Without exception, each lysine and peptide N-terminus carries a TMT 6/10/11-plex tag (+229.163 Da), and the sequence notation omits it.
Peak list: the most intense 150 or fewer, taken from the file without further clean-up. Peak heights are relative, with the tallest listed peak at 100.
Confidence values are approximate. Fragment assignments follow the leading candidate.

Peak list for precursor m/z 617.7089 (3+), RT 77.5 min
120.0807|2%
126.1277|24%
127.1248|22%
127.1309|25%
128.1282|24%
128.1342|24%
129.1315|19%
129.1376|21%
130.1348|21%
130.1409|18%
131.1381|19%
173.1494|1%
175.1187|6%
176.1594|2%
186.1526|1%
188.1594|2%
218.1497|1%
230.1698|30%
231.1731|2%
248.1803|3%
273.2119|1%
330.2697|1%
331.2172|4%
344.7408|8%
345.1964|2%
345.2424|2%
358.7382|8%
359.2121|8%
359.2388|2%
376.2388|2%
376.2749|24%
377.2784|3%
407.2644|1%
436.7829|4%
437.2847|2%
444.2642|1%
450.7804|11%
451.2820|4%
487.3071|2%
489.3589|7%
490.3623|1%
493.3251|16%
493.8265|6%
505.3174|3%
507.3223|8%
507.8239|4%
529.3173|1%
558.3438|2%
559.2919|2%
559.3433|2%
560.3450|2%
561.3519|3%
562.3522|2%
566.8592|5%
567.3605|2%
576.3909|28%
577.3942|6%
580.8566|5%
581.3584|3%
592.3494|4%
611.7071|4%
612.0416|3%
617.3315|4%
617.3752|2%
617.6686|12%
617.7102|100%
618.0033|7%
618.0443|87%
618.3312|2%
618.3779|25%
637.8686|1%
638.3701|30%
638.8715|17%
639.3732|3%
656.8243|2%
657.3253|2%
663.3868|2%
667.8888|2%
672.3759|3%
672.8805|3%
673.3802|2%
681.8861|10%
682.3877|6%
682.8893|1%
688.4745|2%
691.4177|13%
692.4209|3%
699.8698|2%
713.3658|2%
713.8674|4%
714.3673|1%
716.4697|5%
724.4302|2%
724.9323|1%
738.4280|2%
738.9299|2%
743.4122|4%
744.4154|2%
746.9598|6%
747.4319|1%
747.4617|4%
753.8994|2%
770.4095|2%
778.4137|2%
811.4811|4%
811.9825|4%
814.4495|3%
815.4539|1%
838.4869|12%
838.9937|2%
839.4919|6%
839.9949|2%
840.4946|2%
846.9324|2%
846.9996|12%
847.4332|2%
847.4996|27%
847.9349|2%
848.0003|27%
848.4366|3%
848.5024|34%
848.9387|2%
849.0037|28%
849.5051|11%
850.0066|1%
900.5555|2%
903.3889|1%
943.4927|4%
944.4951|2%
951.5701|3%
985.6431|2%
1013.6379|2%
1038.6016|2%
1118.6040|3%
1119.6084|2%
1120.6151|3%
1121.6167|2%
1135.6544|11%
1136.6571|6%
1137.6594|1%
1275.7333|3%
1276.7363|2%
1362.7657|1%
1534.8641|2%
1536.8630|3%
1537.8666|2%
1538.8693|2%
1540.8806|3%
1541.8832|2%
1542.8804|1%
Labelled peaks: Imm-F 120.0807; reporter ion 126.1277; reporter ion 127.1248; reporter ion 127.1309; reporter ion 128.1282; reporter ion 128.1342; reporter ion 129.1315; reporter ion 129.1376; reporter ion 130.1348; reporter ion 130.1409; reporter ion 131.1381; cleaved tag 230.1698; cleaved tag isotope 231.1731; a1+ 331.2172; b2++ 358.7382; b1+ 359.2121; b2++ isotope 359.2388; y1+ 376.2749; y1+ isotope 377.2784; b3++ 407.2644; b4++ 450.7804; b4++ isotope 451.2820; y2+ 489.3589; y2+ isotope 490.3623; b5++ 507.3223; b5++ isotope 507.8239; y3+ 576.3909; y3+ isotope 577.3942; b6++ 580.8566; b6++ isotope 581.3584; precursor-H2O+++ 611.7071; precursor-H2O+++ isotope 612.0416; precursor+++ 617.7102; precursor+++ isotope 618.0443; precursor+++ 2nd isotope 618.3779; b7++ 638.3701; b7++ isotope 638.8715; b7++ 2nd isotope 639.3732; b8-H2O++ 672.8805; b8-H2O++ isotope 673.3802; b8++ 681.8861; b8++ isotope 682.3877; b8++ 2nd isotope 682.8893; a2+ 688.4745; y4+ 691.4177; y4+ isotope 692.4209; b2+ 716.4697; b9++ 738.4280; b9++ isotope 738.9299; y9++ 746.9598; y9++ isotope 747.4617; y5+ 838.4869; y5+ isotope 839.4919; y5+ 2nd isotope 840.4946; b4+ 900.5555; y6+ 951.5701; a5+ 985.6431; b5+ 1013.6379; y7+ 1038.6016; y8+ 1135.6544; y8+ isotope 1136.6571; y8+ 2nd isotope 1137.6594; b7+ 1275.7333; b7+ isotope 1276.7363; b8+ 1362.7657
Interpretation: EKPSLFDSIK [99%]
Modifications: only the fixed ones
Molecular formula: C77[13C]12H146N15[15N]3O23
Share of listed intensity explained: 68%
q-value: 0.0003
Protein: SH2/SH3 adapter protein dreadlocks (dock, Q8IPW2)
Protein positions: 207-216
Species: Drosophila melanogaster
Precursor neutral mass: 1850.105 Da

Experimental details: The origin of the sample is Drosophila melanogaster. Recorded for this sample: run type: fraction series; strain: w1118; material: thorax (skeletal muscle), male; mixed conditions: age 1 week and 8 weeks; fraction: 3. Proteolytic enzyme: trypsin. Acquired on Orbitrap Fusion with HCD.